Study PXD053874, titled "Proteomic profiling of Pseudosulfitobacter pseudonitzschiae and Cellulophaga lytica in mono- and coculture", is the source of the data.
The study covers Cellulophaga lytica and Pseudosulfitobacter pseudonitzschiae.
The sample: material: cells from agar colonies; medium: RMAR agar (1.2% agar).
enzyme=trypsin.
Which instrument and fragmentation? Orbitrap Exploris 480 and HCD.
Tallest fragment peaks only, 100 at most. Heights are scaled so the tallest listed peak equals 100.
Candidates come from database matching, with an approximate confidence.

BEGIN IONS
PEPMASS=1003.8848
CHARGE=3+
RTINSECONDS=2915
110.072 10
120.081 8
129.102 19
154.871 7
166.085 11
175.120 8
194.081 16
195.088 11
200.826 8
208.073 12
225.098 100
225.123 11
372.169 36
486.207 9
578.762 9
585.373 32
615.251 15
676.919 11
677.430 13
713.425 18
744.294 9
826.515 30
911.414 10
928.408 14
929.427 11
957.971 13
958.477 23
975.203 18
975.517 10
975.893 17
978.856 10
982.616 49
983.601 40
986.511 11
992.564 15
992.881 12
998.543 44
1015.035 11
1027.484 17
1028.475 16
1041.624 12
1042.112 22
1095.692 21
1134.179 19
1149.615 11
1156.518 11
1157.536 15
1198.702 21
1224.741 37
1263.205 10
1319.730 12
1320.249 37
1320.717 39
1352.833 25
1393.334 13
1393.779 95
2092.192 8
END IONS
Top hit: SHFNEEALVELSTSIKELGVIQPITVR
Assignment confidence: 99%
PTMs: none
Theoretical neutral mass: 3008.6183 Da
Precursor mass error: +4.8 ppm
Share of listed intensity explained: 46%
Backbone bonds with an ion: 16 of 26
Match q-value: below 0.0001
Protein match: ParB-like partition protein (Celly_0248, F0RH45)
Order not fixed by the main ion series: S1-H2, A7-L8, L11-I15, G19-V20, P23-V26
Annotated peaks: 110.072 is Imm-H, 120.081 is Imm-F, 175.120 is y(1), 225.098 is b(2), 372.169 is b(3), 486.207 is b(4), 578.762 is b(10)^2, 585.373 is y(5), 615.251 is b(5), 676.919 is y(12)^2, 713.425 is y(6), 744.294 is b(6), 826.515 is y(7), 928.408 is b(8), 957.971 is b(17)^2, 958.477 is b(17)^2 13C, 982.616 is y(9), 1027.484 is b(9), 1041.624 is y(19)^2, 1095.692 is y(10), 1156.518 is b(10), 1224.741 is y(11), 1319.730 is y(24)^2, 1352.833 is y(12)